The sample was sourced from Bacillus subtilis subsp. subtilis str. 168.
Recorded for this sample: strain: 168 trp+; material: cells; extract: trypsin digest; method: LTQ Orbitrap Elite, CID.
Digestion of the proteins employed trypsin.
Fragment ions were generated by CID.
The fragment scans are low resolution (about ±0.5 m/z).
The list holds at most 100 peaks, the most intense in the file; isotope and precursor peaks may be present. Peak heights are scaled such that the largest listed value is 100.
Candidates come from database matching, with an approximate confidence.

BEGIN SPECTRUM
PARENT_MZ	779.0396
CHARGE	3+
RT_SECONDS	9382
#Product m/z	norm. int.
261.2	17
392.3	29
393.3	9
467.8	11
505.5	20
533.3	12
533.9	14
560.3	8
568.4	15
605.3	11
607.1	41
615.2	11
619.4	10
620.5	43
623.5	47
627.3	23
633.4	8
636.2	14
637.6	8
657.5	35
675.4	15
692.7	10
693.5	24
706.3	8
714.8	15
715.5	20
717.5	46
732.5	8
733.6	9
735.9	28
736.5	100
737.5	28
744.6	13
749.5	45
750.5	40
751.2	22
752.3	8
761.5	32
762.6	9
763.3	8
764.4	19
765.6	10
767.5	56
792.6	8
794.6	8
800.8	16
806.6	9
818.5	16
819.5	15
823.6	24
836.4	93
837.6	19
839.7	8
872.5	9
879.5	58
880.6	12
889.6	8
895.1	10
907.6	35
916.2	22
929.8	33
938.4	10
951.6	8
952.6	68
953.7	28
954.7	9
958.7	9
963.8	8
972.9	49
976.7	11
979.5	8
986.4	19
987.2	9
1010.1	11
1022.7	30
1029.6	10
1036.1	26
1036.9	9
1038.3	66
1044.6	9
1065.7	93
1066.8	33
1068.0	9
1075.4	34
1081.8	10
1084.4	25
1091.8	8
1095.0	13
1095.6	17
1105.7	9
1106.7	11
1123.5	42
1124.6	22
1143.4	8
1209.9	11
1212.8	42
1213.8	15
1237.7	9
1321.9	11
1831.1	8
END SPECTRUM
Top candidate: PAPEDIISELFTDASEDLMNK
Reliability: 99%
Modifications: none | Formula: C101H159N23O38S | Precursor mass error: +1.4 ppm | Explained intensity: 55% | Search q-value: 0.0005 | Source protein: Uncharacterized protein YitL (yitL, O06747) | Species: Bacillus subtilis | Measured neutral mass: 2334.097 Da | Order taken from the database: P1-A2, P3-I6, N20-K21
Fragment assignments:
mz,ion
261.2,y2
392.3,y3
505.5,y4
620.5,y5
749.5,y6
836.4,y7
907.6,y8
1022.7,y9
1123.5,y10
636.2,y11(2+)
692.7,y12(2+)
800.8,y14(2+)
1084.4,y19(2+)
623.5,b6
736.5,b7
823.6,b8
952.6,b9
1065.7,b10
1212.8,b11
607.1,b11(2+)
657.5,b12(2+)
1831.1,b17
916.2,b17(2+)
972.9,b18(2+)
1038.3,b19(2+)
818.5,y7-H2O
889.6,y8-H2O
963.8,b18-H2O(2+)
393.3,y3 iso1
737.5,b7 iso1
837.6,y7 iso1
953.7,b9 iso1
1066.8,b10 iso1
1124.6,y10 iso1
1213.8,b11 iso1